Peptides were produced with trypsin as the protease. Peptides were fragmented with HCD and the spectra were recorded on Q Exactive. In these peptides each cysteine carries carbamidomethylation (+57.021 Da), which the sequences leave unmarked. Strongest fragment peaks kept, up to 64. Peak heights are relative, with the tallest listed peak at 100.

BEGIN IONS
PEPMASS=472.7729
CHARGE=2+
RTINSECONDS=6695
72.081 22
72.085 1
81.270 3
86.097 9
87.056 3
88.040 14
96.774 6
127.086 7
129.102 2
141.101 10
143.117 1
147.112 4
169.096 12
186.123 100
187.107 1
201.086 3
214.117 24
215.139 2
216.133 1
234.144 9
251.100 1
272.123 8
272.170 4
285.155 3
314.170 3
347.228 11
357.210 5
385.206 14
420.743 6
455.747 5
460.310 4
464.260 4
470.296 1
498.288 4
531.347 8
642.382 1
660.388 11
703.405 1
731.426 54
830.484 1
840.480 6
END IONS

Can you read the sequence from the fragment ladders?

The uncharged mass of the precursor at m/z 472.7729 (2+) is 943.531 Da.

From a start of water plus a proton (19.018), the y ions read from the C-terminal end:
y1 147.112: +128.094 = K
y2 234.144: +87.032 = S
y3 347.228: +113.084 = L/I
y4 460.310: +113.082 = L/I
y5 531.347: +71.037 = A
y6 660.388: +129.041 = E
y7 731.426: +71.038 = A
Intact peptide (MH+) less the final y ion: 213.11 = a gap that fits G + R, or N + V (order open)

Series: b; read from: N-terminus; start: a proton (1.007):
b2 214.117: +213.110 = a gap that fits G + R, or N + V (order open)
b3 285.155: +71.038 = A

Partial sequence: [gap 213.110]AEALLSK. Read L as L or I.

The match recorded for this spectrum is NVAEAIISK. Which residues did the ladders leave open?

213.110 Da is NV, whose residues add up to 213.111.
Total: 943.534 Da calculated, 943.531 Da from the precursor.

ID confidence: 0.99
Assigned peaks: {"72.081": "imm(V)", "86.097": "imm(L/I)", "87.056": "a1", "129.102": "y1-H2O", "147.112": "y1", "186.123": "a2", "201.086": "internal AE", "214.117": "b2", "216.133": "y2-H2O", "234.144": "y2", "272.123": "internal AEA", "285.155": "b3", "314.170": "internal EAI", "347.228": "y3", "357.210": "y7-H2O++", "385.206": "internal AEAI", "460.310": "y4", "464.260": "prec-NH3++", "531.347": "y5", "642.382": "y6-H2O", "660.388": "y6", "731.426": "y7"}